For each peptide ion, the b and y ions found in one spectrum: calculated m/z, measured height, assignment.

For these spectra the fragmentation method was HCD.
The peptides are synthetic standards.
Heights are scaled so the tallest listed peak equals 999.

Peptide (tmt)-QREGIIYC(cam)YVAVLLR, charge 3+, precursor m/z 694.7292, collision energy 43
175.12 | 999 (y1)
257.67 | 110 (b2(2+))
288.20 | 140 (y2)
322.19 | 50 (b3(2+))
350.70 | 330 (b4(2+))
358.23 | 90 (b1)
401.29 | 120 (y3)
407.24 | 280 (b5(2+))
463.78 | 280 (b6(2+))
500.36 | 200 (y4)
545.32 | 280 (b7(2+))
571.39 | 529 (y5)
625.33 | 519 (b8(2+))
670.46 | 370 (y6)
700.39 | 90 (b4)
706.86 | 300 (b9(2+))
756.40 | 250 (b10(2+))
791.92 | 180 (b11(2+))
813.48 | 210 (b5)
833.52 | 280 (y7)
926.56 | 80 (b6)
993.55 | 210 (y8)
1089.63 | 60 (b7)
1156.62 | 140 (y9)
1412.72 | 40 (b9)

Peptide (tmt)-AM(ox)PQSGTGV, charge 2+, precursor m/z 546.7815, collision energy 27
118.09 | 170 (y1)
175.11 | 809 (y2)
276.16 | 410 (y3)
333.18 | 200 (y4)
420.21 | 180 (y5)
448.24 | 709 (b2)
673.35 | 999 (b4)
760.39 | 879 (b5)
817.41 | 509 (b6)
918.46 | 629 (b7)
975.48 | 500 (b8)

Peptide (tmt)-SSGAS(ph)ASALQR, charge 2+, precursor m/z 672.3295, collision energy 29
175.12 | 809 (y1)
303.18 | 200 (y2)
317.20 | 360 (b1)
404.23 | 160 (b2)
416.26 | 250 (y3)
461.26 | 100 (b3)
487.30 | 330 (y4)
532.29 | 130 (b4)
574.33 | 310 (y5)
645.37 | 999 (y6)
857.36 | 120 (b7)
1041.48 | 140 (b9)

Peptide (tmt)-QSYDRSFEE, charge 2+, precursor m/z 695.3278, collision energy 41
148.06 | 180 (y1)
358.23 | 659 (b1)
424.17 | 30 (y3)
440.23 | 380 (b5(2+))
445.26 | 519 (b2)
483.75 | 80 (b6(2+))
557.28 | 60 (b7(2+))
608.32 | 490 (b3)
621.80 | 170 (b8(2+))
667.30 | 969 (y5)
723.35 | 999 (b4)
782.33 | 100 (y6)
945.39 | 120 (y7)
1032.43 | 330 (y8)

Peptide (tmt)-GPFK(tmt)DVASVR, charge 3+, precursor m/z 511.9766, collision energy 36
175.12 | 549 (y1)
274.19 | 30 (y2)
287.19 | 130 (b1)
361.22 | 30 (y3)
432.26 | 70 (y4)
444.79 | 80 (b4(2+))
502.31 | 999 (y7(2+))
531.32 | 519 (y5)
551.84 | 250 (b6(2+))
575.84 | 30 (y8(2+))
587.36 | 360 (b7(2+))
624.37 | 220 (y9(2+))
630.87 | 470 (b8(2+))
646.35 | 60 (y6)
680.41 | 220 (b9(2+))
1003.61 | 10 (y7)

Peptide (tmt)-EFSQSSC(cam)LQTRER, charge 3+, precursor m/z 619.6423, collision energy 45
175.12 | 999 (y1)
304.16 | 190 (y2)
359.21 | 799 (b1)
460.26 | 30 (y3)
506.28 | 799 (b2)
561.31 | 30 (y4)
593.31 | 689 (b3)
676.32 | 50 (y11(2+))
689.37 | 70 (y5)
721.37 | 370 (b4)
749.86 | 50 (y12(2+))
802.45 | 40 (y6)
808.40 | 180 (b5)
895.44 | 110 (b6)
962.48 | 40 (y7)
1055.47 | 60 (b7)

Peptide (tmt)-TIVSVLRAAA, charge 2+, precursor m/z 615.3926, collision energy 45
161.09 | 140 (y2)
232.13 | 20 (y3)
331.22 | 639 (b1)
388.23 | 110 (y4)
444.30 | 519 (b2)
499.83 | 210 (b7(2+))
501.31 | 110 (y5)
535.35 | 50 (b8(2+))
543.37 | 500 (b3)
570.87 | 30 (b9(2+))
600.38 | 90 (y6)
630.40 | 999 (b4)
687.41 | 230 (y7)
729.47 | 509 (b5)
786.48 | 220 (y8)
842.55 | 170 (b6)
899.57 | 190 (y9)

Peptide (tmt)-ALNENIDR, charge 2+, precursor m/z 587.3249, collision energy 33
175.12 | 999 (y1)
290.15 | 30 (y2)
301.21 | 190 (b1)
403.23 | 30 (y3)
414.29 | 160 (b2)
517.27 | 210 (y4)
528.33 | 140 (b3)
646.32 | 30 (y5)
657.38 | 260 (b4)
760.36 | 80 (y6)
771.42 | 270 (b5)
873.44 | 150 (y7)
884.50 | 90 (b6)
999.53 | 559 (b7)

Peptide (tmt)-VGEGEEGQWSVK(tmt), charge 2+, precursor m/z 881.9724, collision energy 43
329.24 | 659 (b1)
376.28 | 999 (y1)
386.26 | 310 (b2)
475.34 | 310 (y2)
515.30 | 370 (b3)
562.38 | 400 (y3)
572.32 | 170 (b4)
701.37 | 270 (b5)
748.46 | 190 (y4)
830.41 | 200 (b6)
876.51 | 30 (y5)
887.43 | 150 (b7)
933.54 | 80 (y6)
1015.49 | 270 (b8)
1062.58 | 40 (y7)
1201.57 | 50 (b9)
1248.64 | 30 (y9)
1288.60 | 50 (b10)
1387.67 | 10 (b11)
1434.71 | 30 (y11)

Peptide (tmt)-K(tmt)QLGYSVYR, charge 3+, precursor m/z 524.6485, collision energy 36
175.12 | 420 (y1)
294.22 | 130 (b1(2+))
338.18 | 30 (y2)
358.25 | 220 (b2(2+))
414.79 | 110 (b3(2+))
437.25 | 40 (y3)
443.30 | 240 (b4(2+))
568.35 | 999 (b6(2+))
587.43 | 40 (b1)
617.88 | 300 (b7(2+))
687.35 | 80 (y5)
699.41 | 200 (b8(2+))
715.49 | 10 (b2)
744.37 | 330 (y6)
857.45 | 170 (y7)
885.59 | 20 (b4)
985.51 | 210 (y8)
1048.66 | 20 (b5)
1135.69 | 40 (b6)
1234.76 | 10 (b7)

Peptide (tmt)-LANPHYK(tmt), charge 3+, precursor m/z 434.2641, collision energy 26
338.70 | 90 (y3(2+))
343.25 | 20 (b1)
376.28 | 400 (y1)
381.73 | 310 (b5(2+))
387.23 | 250 (y4(2+))
414.29 | 70 (b2)
463.26 | 80 (b6(2+))
528.33 | 789 (b3)
539.34 | 999 (y2)
625.39 | 80 (b4)
676.40 | 100 (y3)
773.45 | 30 (y4)

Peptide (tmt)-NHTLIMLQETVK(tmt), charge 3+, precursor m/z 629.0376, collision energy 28
291.66 | 133 (b3(2+))
348.21 | 400 (b4(2+))
376.28 | 533 (y1)
404.75 | 999 (b5(2+))
470.27 | 733 (b6(2+))
475.34 | 333 (y2)
481.27 | 67 (b2)
526.81 | 233 (b7(2+))
576.39 | 633 (y3)
582.32 | 67 (b3)
590.84 | 266 (b8(2+))
655.36 | 200 (b9(2+))
695.40 | 166 (b4)
705.43 | 533 (y4)
705.88 | 67 (b10(2+))
808.49 | 266 (b5)
833.49 | 333 (y5)
939.53 | 266 (b6)
946.58 | 133 (y6)
1052.61 | 166 (b7)
1077.62 | 67 (y7)

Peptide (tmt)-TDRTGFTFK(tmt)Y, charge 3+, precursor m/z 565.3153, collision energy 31
182.08 | 200 (y1)
301.68 | 235 (b3(2+))
352.20 | 106 (b4(2+))
380.71 | 106 (b5(2+))
446.24 | 517 (b2)
454.25 | 129 (b6(2+))
504.77 | 223 (b7(2+))
539.34 | 987 (y2)
578.30 | 106 (b8(2+))
624.85 | 987 (y8(2+))
682.36 | 165 (y9(2+))
686.41 | 999 (y3)
760.42 | 740 (b5)
787.46 | 976 (y4)
934.52 | 118 (y5)
991.55 | 470 (y6)
1092.59 | 200 (y7)
1155.60 | 118 (b8)